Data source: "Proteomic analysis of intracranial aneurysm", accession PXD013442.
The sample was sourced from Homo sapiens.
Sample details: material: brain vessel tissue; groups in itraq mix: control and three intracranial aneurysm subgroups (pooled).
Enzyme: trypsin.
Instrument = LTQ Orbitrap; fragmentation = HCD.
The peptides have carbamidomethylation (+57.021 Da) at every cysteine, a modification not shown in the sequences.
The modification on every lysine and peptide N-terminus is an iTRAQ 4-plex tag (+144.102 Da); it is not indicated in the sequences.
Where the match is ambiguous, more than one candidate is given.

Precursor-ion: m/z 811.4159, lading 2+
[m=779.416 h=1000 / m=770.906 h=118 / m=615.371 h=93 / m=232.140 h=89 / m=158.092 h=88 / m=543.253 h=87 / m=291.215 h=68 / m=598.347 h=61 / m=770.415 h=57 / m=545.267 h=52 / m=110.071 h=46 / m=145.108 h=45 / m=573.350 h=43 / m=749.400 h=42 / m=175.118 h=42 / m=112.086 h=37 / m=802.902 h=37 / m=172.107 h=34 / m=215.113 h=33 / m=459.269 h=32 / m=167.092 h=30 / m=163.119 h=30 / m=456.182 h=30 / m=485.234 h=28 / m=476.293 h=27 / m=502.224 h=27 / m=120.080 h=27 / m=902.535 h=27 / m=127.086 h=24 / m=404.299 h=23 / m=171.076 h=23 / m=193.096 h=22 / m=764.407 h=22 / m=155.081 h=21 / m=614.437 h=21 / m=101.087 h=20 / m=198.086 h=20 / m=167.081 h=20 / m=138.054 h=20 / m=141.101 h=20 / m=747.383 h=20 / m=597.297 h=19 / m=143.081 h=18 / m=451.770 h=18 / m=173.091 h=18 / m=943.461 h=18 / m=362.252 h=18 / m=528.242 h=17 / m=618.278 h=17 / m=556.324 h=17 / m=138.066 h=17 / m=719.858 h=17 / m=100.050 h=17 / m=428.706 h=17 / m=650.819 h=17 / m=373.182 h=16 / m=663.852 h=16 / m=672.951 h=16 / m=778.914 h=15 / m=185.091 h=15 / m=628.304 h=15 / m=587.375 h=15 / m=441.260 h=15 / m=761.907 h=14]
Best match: LSNRPAFM(+15.99)PSEGR - probable, 90%
Calculated mass: 1620.8164 Da
Matched intensity: 57%
Cleavages seen: 5 of 12
Protein: Alpha-actinin-1 (ACTN1, P12814)
Residues: 347-359
Protein's organism: Homo sapiens
Measured neutral mass: 1620.817 Da
Assignments:
[m=779.416 h=1000 parent-CH4SO^2 / m=770.906 h=118 ? / m=615.371 h=93 b4 / m=232.140 h=89 y2 / m=158.092 h=88 y1-NH3 / m=543.253 h=87 ? / m=291.215 h=68 ? / m=598.347 h=61 b4-NH3 / m=770.415 h=57 ? / m=545.267 h=52 y5 / m=110.071 h=46 ? / m=145.108 h=45 cleaved tag / m=573.350 h=43 ? / m=749.400 h=42 ? / m=175.118 h=42 y1 / m=112.086 h=37 R-NH3 immonium / m=802.902 h=37 parent-NH3^2 / m=172.107 h=34 ? / m=215.113 h=33 y2-NH3 / m=459.269 h=32 b3 / m=167.092 h=30 ? / m=163.119 h=30 ? / m=456.182 h=30 ? / m=485.234 h=28 ? / m=476.293 h=27 ? / m=502.224 h=27 ? / m=120.080 h=27 F immonium / m=902.535 h=27 ? / m=127.086 h=24 ? / m=404.299 h=23 ? / m=171.076 h=23 ? / m=193.096 h=22 ? / m=764.407 h=22 ? / m=155.081 h=21 ? / m=614.437 h=21 ? / m=101.087 h=20 ? / m=198.086 h=20 ? / m=167.081 h=20 ? / m=138.054 h=20 ? / m=141.101 h=20 ? / m=747.383 h=20 ? / m=597.297 h=19 ? / m=143.081 h=18 ? / m=451.770 h=18 ? / m=173.091 h=18 ? / m=943.461 h=18 y9-CH4SO / m=362.252 h=18 ? / m=528.242 h=17 y5-NH3 / m=618.278 h=17 ? / m=556.324 h=17 ? / m=138.066 h=17 ? / m=719.858 h=17 ? / m=100.050 h=17 ? / m=428.706 h=17 ? / m=650.819 h=17 ? / m=373.182 h=16 ? / m=663.852 h=16 ? / m=672.951 h=16 ? / m=778.914 h=15 ? / m=185.091 h=15 ? / m=628.304 h=15 y6-CH4SO / m=587.375 h=15 a4 / m=441.260 h=15 b3-H2O / m=761.907 h=14 ?]